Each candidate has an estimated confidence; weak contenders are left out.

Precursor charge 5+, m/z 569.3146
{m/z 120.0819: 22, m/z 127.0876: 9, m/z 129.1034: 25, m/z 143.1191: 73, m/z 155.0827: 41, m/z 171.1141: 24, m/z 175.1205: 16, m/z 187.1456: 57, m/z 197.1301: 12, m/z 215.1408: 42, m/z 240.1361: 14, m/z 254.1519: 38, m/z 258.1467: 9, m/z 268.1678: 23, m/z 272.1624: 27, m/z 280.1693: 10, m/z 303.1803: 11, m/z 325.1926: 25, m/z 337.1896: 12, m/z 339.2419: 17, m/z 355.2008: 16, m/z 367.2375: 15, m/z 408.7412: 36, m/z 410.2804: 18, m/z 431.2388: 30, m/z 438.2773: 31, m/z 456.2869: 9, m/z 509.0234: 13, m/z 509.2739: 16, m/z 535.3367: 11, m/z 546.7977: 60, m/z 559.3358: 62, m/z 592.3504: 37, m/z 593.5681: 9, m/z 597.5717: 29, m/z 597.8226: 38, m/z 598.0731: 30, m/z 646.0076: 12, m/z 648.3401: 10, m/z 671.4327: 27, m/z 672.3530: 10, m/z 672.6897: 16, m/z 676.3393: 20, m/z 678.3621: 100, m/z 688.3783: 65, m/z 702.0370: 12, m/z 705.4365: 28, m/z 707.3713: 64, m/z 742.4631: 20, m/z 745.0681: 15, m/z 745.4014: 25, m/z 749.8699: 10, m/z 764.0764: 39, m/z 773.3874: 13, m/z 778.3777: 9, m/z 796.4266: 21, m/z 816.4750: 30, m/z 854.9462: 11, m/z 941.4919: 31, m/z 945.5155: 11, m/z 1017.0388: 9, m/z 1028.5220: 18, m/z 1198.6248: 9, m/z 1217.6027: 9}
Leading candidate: GLTLAPGLSPARPLFGSDFEKEKQQR, probability 99%
Modifications: none
Molecular formula: C127H204N36O38
Calculated mass: 2841.5137 Da
Mass error: +8.0 ppm
Cleavages seen: 19 of 25
Taxon: Homo sapiens
Neutral mass: 2841.537 Da
Residues whose order the peaks leave open: G1-L2, L4-A5, A11-R12, P13-L14, G16-D18
Ions assigned: [(175.1205, "y1"), (303.1803, "y2"), (431.2388, "y3"), (559.3358, "y4"), (280.1693, "y4++"), (688.3783, "y5"), (816.4750, "y6"), (408.7412, "y6++"), (945.5155, "y7"), (546.7977, "y8++"), (676.3393, "y11++"), (749.8699, "y12++"), (854.9462, "y14++"), (646.0076, "y16+++"), (1017.0388, "y17++"), (678.3621, "y17+++"), (707.3713, "y18+++"), (745.0681, "y19+++"), (764.0764, "y20+++"), (796.4266, "y21+++"), (171.1141, "b2"), (272.1624, "b3"), (456.2869, "b5"), (254.1519, "b3-H2O"), (367.2375, "b4-H2O"), (438.2773, "b5-H2O"), (592.3504, "b7-H2O"), (705.4365, "b8-H2O"), (143.1191, "a2"), (127.0876, "int(PG-CO)"), (155.0827, "int(PG)"), (187.1456, "int(LT-CO)"), (197.1301, "int(LT-H2O)"), (215.1408, "int(LT)"), (240.1361, "int(EK-H2O)"), (258.1467, "int(EK)"), (268.1678, "int(PGL)"), (355.2008, "int(PGLS)"), (535.3367, "int(PARPL)"), (120.0819, "imm F"), (745.4014, "y19+++ 13C")]

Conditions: The analysed material came from Homo sapiens. The protease here was trypsin. Fragmentation by HCD.